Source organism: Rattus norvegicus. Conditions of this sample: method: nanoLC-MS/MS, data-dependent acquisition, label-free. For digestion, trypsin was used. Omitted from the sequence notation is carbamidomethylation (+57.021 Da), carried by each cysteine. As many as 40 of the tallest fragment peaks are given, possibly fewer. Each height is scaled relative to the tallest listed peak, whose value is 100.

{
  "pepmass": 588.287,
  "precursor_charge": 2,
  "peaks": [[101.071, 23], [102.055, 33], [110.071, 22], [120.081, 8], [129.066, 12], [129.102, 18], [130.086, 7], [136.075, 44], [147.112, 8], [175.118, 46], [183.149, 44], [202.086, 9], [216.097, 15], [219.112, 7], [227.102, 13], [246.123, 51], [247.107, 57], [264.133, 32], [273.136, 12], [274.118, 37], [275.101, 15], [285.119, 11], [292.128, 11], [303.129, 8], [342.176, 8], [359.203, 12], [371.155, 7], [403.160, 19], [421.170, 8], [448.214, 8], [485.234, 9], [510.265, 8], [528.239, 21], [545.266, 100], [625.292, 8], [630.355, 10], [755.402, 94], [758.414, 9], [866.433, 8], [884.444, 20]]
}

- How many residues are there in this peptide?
  Its length is 10 residues.

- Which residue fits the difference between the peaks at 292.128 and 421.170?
  Observed 129.042, residue mass 129.043, matched to glutamate (E).

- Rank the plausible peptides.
  QYEPIPGSER
Match probability: 0.99

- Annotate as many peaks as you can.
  {"101.071": "a1", "102.055": "immonium E", "136.075": "immonium Y", "175.118": "y1", "227.102": "internal EP", "264.133": "a2", "273.136": "y5²⁺", "274.118": "b2-H2O", "275.101": "b2-NH3", "292.128": "b2", "371.155": "internal PGSE", "403.160": "b3-H2O", "421.170": "b3", "448.214": "y4", "528.239": "y5-NH3", "545.266": "y5", "755.402": "y7", "866.433": "y8-H2O", "884.444": "y8"}

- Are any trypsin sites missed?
  Missed sites: 0.

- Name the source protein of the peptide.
  Complement C8 alpha chain (C8a, D3ZWD6), residues 142 to 151.